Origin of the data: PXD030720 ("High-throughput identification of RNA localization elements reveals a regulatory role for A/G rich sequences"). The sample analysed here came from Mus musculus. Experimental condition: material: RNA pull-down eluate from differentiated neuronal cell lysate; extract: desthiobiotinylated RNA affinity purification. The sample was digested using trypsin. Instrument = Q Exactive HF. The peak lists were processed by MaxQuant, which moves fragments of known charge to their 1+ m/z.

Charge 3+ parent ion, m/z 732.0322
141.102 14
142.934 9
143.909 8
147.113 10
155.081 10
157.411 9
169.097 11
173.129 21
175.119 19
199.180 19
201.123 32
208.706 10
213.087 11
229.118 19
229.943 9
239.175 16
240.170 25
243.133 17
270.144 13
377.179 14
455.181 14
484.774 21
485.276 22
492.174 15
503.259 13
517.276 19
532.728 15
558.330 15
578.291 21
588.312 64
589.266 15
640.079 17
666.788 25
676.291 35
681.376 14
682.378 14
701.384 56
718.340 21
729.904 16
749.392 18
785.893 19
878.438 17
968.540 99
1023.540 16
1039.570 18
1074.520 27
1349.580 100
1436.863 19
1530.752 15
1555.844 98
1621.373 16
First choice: SGMESFPPPPQAPGLPDLQTK
Confidence: very likely
Mods: none
Formula: C98H152N24O31S
Explained intensity: 38%
Source protein: Trinucleotide repeat-containing gene 6C protein (Tnrc6c, Q3UHC0)
Position in protein: 1233-1253
Taxon: Mus musculus
Precursor neutral mass: 2193.075 Da
Assigned peaks: 147.113 -> y_1 | 701.384 -> y_6 | 968.540 -> y_9 | 484.774 -> y_9++ | 1039.570 -> y_10 | 681.376 -> y_13++ | 729.904 -> y_14++ | 1555.844 -> y_15 | 492.174 -> b_5 | 517.276 -> internal PPPPQ | 588.312 -> internal PPPPQA | 485.276 -> y_9++ iso1